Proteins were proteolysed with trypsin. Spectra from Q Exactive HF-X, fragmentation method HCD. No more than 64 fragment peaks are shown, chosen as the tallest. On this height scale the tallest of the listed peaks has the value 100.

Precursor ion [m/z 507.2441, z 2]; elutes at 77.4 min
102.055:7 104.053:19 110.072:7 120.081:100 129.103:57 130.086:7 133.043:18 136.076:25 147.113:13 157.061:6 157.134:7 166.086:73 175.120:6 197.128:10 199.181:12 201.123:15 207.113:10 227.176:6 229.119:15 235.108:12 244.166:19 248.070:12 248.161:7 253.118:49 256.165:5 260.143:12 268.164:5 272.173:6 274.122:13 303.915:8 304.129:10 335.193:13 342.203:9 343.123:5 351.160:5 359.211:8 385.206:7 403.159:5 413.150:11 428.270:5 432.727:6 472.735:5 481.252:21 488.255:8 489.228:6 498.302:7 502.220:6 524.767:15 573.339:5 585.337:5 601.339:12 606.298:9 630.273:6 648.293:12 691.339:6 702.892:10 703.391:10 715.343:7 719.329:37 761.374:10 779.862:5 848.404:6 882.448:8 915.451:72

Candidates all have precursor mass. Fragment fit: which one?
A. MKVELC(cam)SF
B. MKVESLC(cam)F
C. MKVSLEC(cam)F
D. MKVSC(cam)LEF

Option A. Count the b and y ions that match: 10 for A, 6 for B, 5 for C and 5 for D.

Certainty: near certain, 99%
Annotated peaks: E immonium at 102.055, M immonium at 104.053, F immonium at 120.081, C(cam) immonium at 133.043, y1 at 166.086, y2-H2O at 235.108, y2 at 253.118, b2 at 260.143, internal-VEL at 342.203, b3 at 359.211, y3 at 413.150, b4 at 488.255, b5 at 601.339, b6 at 761.374, b7 at 848.404, y7 at 882.448